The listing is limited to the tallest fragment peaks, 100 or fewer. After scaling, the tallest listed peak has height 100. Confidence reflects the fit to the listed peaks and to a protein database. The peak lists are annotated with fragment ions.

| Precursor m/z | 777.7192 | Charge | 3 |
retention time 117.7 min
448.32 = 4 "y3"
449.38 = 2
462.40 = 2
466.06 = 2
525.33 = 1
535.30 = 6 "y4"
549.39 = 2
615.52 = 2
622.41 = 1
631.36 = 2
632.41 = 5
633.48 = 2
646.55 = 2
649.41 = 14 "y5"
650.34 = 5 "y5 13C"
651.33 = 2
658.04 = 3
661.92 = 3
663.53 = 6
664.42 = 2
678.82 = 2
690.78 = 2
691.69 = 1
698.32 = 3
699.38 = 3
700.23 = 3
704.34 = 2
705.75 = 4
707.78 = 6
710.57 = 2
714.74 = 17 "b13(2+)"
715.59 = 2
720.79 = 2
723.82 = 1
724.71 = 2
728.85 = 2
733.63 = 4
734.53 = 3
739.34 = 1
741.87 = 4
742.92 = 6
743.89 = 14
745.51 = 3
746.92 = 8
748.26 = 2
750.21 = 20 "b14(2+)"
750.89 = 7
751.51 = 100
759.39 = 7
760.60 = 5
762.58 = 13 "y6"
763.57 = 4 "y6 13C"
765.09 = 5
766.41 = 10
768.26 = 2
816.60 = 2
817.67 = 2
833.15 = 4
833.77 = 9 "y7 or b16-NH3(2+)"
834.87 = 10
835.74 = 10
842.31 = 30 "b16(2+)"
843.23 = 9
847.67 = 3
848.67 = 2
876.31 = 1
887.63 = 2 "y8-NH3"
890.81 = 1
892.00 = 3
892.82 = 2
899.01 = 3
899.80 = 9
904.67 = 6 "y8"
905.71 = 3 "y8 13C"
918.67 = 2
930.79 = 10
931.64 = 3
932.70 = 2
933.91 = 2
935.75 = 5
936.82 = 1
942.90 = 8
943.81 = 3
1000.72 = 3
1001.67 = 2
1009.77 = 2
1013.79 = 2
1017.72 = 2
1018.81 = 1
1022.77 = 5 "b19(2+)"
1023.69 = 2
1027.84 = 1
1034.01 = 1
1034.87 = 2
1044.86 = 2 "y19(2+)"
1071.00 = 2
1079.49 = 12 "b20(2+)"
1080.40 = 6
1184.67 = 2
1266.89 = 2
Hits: {"DKAPGQLEC[Carbamidomethyl]E[Methyl]TAIAALNSC[Carbamidomethyl]LR": "low, 55%", "DKAPGQLE[Methyl]C[Carbamidomethyl]ETAIAALNSC[Carbamidomethyl]LR": "very low, 15%", "D[Methyl]KAPGQLEC[Carbamidomethyl]ETAIAALNSC[Carbamidomethyl]LR": "very low, 10%"}
The fragments leave the site open.
Measured neutral mass: 2330.136 Da

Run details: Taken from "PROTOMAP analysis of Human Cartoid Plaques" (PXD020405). Species of origin: Homo sapiens. Sample details: material: carotid atherosclerotic plaque tissue; clinical group: carotid atherosclerosis; method: SDS-PAGE in-gel tryptic digest, label-free LC-MS/MS; fraction: gel band 3. The protease used was trypsin. Fragmentation mode: CID. Fragment tolerance: 0.5 m/z.